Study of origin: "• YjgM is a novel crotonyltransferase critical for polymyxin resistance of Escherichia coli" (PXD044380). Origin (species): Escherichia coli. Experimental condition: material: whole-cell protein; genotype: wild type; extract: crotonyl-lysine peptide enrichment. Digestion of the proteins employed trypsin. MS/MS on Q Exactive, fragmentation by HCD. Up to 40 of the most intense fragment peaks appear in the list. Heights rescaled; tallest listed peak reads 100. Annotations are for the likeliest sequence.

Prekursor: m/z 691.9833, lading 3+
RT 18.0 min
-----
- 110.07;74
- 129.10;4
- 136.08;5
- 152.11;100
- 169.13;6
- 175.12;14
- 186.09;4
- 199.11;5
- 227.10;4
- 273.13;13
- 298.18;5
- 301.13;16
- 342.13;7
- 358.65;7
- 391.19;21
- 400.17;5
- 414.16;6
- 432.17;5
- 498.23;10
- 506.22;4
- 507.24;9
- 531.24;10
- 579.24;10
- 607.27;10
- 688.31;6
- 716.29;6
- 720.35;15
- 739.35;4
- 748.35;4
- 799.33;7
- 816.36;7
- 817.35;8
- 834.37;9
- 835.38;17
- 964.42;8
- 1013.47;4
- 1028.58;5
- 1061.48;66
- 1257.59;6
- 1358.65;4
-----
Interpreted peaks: 175.12 -> y1+ +R, 391.19 -> y3+ +SE, 506.22 -> y4+ +D, 607.27 -> y5+ +T, 720.35 -> y6+ +L, 835.38 -> y7+ +D, 964.42 -> y8+ +E, 1061.48 -> y9+ +P, 531.24 -> y9++, 1257.59 -> y10+ +K(+68.03), 1358.65 -> y11+ +T, 748.35 -> y12++ +H, 301.13 -> b2+ +HY, 432.17 -> b3+ +M, 579.24 -> b4+ +F, 716.29 -> b5+ +H, 358.65 -> b5++, 817.35 -> b6+ +T, 1013.47 -> b7+ +K(+68.03), 507.24 -> b7++, 739.35 -> y12-H2O++, 414.16 -> b3-H2O+, 799.33 -> b6-H2O+, 400.17 -> b6-H2O++, 498.23 -> b7-H2O++, 273.13 -> a2+, 688.31 -> a5+, 199.11 -> PE-CO internal, 227.10 -> PE internal, 298.18 -> TK(+68.03) internal, 342.13 -> PED internal, 110.07 -> H immonium, 136.08 -> Y immonium
First choice: HYMFHTK(+68.03)PEDLTDSER, probability 0.99
Mods: crotonylation on K7
Formula: C91H132N24O30S
Theoretical neutral mass: 2072.9262 Da
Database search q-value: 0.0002
Protein: S-adenosylmethionine decarboxylase proenzyme (speD, P0A7F7)
Location: 226-241
Order taken from the database: H1-Y2, S14-E15